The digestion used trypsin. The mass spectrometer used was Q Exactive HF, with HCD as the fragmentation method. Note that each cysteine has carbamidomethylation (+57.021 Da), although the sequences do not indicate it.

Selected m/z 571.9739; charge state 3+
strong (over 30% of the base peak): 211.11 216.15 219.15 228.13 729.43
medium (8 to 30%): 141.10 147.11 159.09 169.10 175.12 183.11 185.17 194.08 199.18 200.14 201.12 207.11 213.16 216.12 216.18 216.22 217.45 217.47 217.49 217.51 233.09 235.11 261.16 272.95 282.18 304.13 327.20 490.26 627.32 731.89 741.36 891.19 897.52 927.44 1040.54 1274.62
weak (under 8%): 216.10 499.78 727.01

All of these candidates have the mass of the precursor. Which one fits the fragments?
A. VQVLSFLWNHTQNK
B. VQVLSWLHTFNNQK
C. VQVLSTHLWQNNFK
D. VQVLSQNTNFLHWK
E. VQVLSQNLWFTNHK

It's A: VQVLSFLWNHTQNK.

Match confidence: firm
Ion assignments: b2 (228.13); b2-NH3 (211.11); y7 (927.44); y2 (261.16); y6 (741.36); a2 (200.14); y4 (490.26); y1 (147.11); b3 (327.20); W immonium (159.09); y10 (1274.62); y5 (627.32)